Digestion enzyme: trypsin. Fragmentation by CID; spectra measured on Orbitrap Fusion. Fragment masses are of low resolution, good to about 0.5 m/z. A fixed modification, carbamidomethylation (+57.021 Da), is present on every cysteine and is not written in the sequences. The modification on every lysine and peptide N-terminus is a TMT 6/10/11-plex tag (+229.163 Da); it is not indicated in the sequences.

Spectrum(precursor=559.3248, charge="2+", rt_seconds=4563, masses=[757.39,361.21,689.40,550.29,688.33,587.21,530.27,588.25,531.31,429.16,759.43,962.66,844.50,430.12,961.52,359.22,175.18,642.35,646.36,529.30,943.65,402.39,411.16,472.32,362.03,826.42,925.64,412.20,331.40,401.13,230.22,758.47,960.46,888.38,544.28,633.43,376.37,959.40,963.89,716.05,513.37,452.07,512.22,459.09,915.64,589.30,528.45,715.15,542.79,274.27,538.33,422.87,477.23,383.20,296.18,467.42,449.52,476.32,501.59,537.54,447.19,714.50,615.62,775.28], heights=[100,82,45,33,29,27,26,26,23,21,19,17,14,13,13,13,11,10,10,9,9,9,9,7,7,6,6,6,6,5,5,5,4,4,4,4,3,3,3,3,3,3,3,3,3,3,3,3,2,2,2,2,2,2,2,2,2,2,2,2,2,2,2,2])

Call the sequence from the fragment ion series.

The precursor at m/z 559.3248, charge 2+, has a neutral mass of 1116.635 Da.

y series (read from the C-terminus; start 19.018, water plus a proton):
y1 175.18: +156.16 = R
y2 274.27: +99.09 = V
y3 361.21: +86.94 = S
y 646.36: +285.15 = maybe E + R, or V + W; order not shown
y 759.43: +113.07 = L/I
Taking the last y ion from MH+ leaves 358.21 = E with the terminal +229.16

b-ion series, N-terminus onward, starting at 1.007 (a proton):
b1 359.22: +358.21 = E with the terminal +229.16
b2 472.32: +113.10 = L/I
b3 529.30: +56.98 = G
b4 642.35: +113.05 = L/I
b5 757.39: +115.04 = D
b6 844.50: +87.11 = S
b7 943.65: +99.15 = V
Remainder from the last b ion to MH+ minus water: 155.98 = R

The spectrum matches ELGIDSVR, whose calculated mass is 1116.634 Da. Note that the steps do not separate L from I.

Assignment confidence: 0.99
Labelled peaks: y(1) (175.18) | y(2) (274.27) | y(3) (361.21) | y(6) (646.36) | y(7) (759.43) | b(1) (359.22) | b(2) (472.32) | b(3) (529.30) | b(4) (642.35) | b(5) (757.39) | b(6) (844.50) | b(7) (943.65) | b(6)-H2O (826.42) | b(7)-H2O (925.64) | a(7) (915.64) | precursor-H2O++ (550.29) | y(3) isotope (362.03) | b(5) isotope (758.47)